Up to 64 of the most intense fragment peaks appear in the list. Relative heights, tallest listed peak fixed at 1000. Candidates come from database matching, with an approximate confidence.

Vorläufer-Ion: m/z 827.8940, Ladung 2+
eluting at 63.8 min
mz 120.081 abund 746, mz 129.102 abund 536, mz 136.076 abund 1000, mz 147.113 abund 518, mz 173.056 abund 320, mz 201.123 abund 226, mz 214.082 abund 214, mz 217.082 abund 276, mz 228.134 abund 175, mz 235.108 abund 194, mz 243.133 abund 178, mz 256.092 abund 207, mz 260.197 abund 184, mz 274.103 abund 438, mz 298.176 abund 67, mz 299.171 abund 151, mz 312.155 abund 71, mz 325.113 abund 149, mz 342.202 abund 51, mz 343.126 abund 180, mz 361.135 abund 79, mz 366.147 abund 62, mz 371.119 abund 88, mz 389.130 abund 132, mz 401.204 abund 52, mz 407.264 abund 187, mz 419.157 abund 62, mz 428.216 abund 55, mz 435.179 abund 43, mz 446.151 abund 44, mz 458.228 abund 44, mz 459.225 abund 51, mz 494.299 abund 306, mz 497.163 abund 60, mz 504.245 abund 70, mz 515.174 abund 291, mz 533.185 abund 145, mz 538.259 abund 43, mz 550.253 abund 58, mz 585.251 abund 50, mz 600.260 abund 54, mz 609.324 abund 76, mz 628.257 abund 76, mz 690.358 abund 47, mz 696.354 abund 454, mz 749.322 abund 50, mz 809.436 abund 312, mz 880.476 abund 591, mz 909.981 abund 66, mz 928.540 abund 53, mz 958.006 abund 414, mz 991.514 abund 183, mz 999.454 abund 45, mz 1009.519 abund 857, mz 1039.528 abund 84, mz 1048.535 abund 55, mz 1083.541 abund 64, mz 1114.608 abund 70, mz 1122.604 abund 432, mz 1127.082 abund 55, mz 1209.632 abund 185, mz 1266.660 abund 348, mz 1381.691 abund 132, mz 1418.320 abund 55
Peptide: GDTDGSIEALSDSFIK
Estimated confidence: very strong, 99%
Next best: none found
Mods: none | Precursor mass error: +0.1 ppm | Intensity explained: 70% | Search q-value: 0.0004 | Precursor neutral mass: 1653.773 Da | Order not fixed by the main ion series: G1-D2
Assignments: immonium F at 120.081 | y1-H2O at 129.102 | y1 at 147.113 | b2 at 173.056 | internal-SI at 201.123 | internal-DT at 217.082 | internal-SF at 235.108 | internal-IE at 243.133 | b3-H2O at 256.092 | y2 at 260.197 | b3 at 274.103 | a4 at 361.135 | b4-H2O at 371.119 | b4 at 389.130 | internal-SIEA at 401.204 | y3 at 407.264 | b5 at 446.151 | y4 at 494.299 | b6-H2O at 515.174 | b6 at 533.185 | y5 at 609.324 | b7-H2O at 628.257 | y6 at 696.354 | y7 at 809.436 | y8 at 880.476 | y9-H2O at 991.514 | y9 at 1009.519 | y10 at 1122.604 | y11 at 1209.632 | y12 at 1266.660 | y13 at 1381.691

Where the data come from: Protease: trypsin. Instrument | Q Exactive HF.